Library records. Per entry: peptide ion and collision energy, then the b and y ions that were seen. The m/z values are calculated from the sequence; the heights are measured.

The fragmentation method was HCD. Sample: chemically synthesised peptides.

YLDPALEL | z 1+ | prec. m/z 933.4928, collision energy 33
261.1445	13	y(2)+
277.1547	46	b(2)+
374.2286	20	y(3)+
392.1816	100	b(3)+
489.2344	19	b(4)+
542.3184	83	y(5)+
560.2715	78	b(5)+
657.3454	4	y(6)+
673.3555	43	b(6)+
802.3981	16	b(7)+

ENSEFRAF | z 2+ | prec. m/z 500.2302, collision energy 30
166.0863	22	y(1)+
237.1234	9	y(2)+
244.0928	10	b(2)+
331.1248	2	b(3)+
378.6874	3	y(6)++
393.2245	45	y(3)+
540.2929	100	y(4)+
669.3355	28	y(5)+
756.3675	61	y(6)+
763.3369	2	b(6)+
834.3741	1	b(7)+
870.4105	6	y(7)+

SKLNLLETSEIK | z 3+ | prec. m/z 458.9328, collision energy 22
147.1128	7	y(1)+
216.1343	4	b(2)+
260.1969	10	y(2)+
278.6763	5	b(5)++
289.1632	6	y(5)++
329.2183	1	b(3)+
335.2183	9	b(6)++
353.6845	2	y(6)++
389.2395	2	y(3)+
399.7396	4	b(7)++
410.2266	6	y(7)++
443.2613	12	b(4)+
450.2635	3	b(8)++
476.2715	12	y(4)+
556.3453	91	b(5)+
577.3192	44	y(5)+
580.3321	2	y(10)++
669.4294	14	b(6)+
706.3618	100	y(6)+
798.4720	5	b(7)+
819.4458	7	y(7)+

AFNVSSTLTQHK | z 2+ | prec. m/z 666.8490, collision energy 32
147.1128	5	y(1)+
219.1128	28	b(2)+
284.1717	18	y(2)+
333.1557	55	b(3)+
412.2303	5	y(3)+
432.2242	8	b(4)+
451.2405	5	y(8)++
500.7747	4	y(9)++
513.2780	13	y(4)+
519.2562	3	b(5)+
557.7962	10	y(10)++
626.3621	8	y(5)+
631.3304	3	y(11)++
727.4097	14	y(6)+
814.4418	30	y(7)+
901.4738	100	y(8)+
1000.5422	23	y(9)+
1114.5851	20	y(10)+

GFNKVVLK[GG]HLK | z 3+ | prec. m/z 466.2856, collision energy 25
147.1128	11	y(1)+
205.0972	13	b(2)+
260.1969	12	y(2)+
319.1401	3	b(3)+
320.2005	4	y(4)++
323.1896	2	b(6)++
376.7425	11	y(5)++
397.2558	16	y(3)+
426.2767	7	y(6)++
475.8109	11	y(7)++
500.8005	2	b(8)++
539.8584	20	y(8)++
546.3035	17	b(5)+
569.3300	9	b(9)++
596.8799	100	y(9)++
625.8720	11	b(10)++
639.3937	22	y(4)+
645.3719	19	b(6)+
670.4141	6	y(10)++
752.4777	18	y(5)+
758.4559	5	b(7)+
851.5461	10	y(6)+
950.6146	6	y(7)+
1000.5938	1	b(8)+

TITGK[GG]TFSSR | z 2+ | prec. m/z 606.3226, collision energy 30
175.1190	7	y(1)+
215.1390	29	b(2)+
262.1510	4	y(2)+
316.1867	7	b(3)+
349.1830	6	y(3)+
420.2221	6	y(6)++
448.7329	6	y(7)++
496.2514	11	y(4)+
499.2567	45	y(8)++
597.2991	39	y(5)+
615.3461	2	b(5)+
839.4370	8	y(6)+
896.4584	35	y(7)+
997.5061	100	y(8)+

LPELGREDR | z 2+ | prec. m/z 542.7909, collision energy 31
175.1190	91	y(1)+
211.1441	12	b(2)+
290.1459	47	y(2)+
340.1867	12	b(3)+
373.2012	54	y(6)++
419.1885	5	y(3)+
437.7225	19	y(7)++
453.2708	1	b(4)+
486.2489	100	y(8)++
632.3110	2	y(5)+
666.3933	4	b(6)+
745.3951	5	y(6)+
795.4359	30	b(7)+
874.4377	6	y(7)+
910.4629	70	b(8)+
971.4905	5	y(8)+

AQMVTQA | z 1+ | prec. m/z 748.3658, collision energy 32
200.1030	100	b(2)+
218.1135	12	y(2)+
319.1612	17	y(3)+
331.1435	69	b(3)+
430.2119	8	b(4)+
531.2595	9	b(5)+

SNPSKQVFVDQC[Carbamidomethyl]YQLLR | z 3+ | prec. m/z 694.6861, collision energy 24
175.1190	26	y(1)+
202.0822	55	b(2)+
288.2030	20	y(2)+
346.7081	4	y(5)++
371.1981	5	b(7)++
386.1670	2	b(4)+
401.2871	21	y(3)+
426.7234	7	y(6)++
444.7323	10	b(8)++
490.7527	11	y(7)++
494.2665	4	b(9)++
529.3456	26	y(4)+
548.2662	12	y(8)++
551.7800	3	b(10)++
597.8004	5	y(9)++
615.8093	4	b(11)++
642.3206	6	b(6)+
671.3347	6	y(10)++
692.4090	48	y(5)+
741.3890	26	b(7)+
841.3856	5	b(14)++
848.9456	3	y(13)++
852.4396	52	y(6)+
888.4574	23	b(8)+
892.4616	3	y(14)++
897.9276	3	b(15)++
940.9880	100	y(15)++
980.4982	25	y(7)+
987.5258	15	b(9)+
1095.5251	49	y(8)+
1102.5527	8	b(10)+
1194.5936	15	y(9)+
1230.6113	4	b(11)+
1341.6620	6	y(10)+
1440.7303	3	y(11)+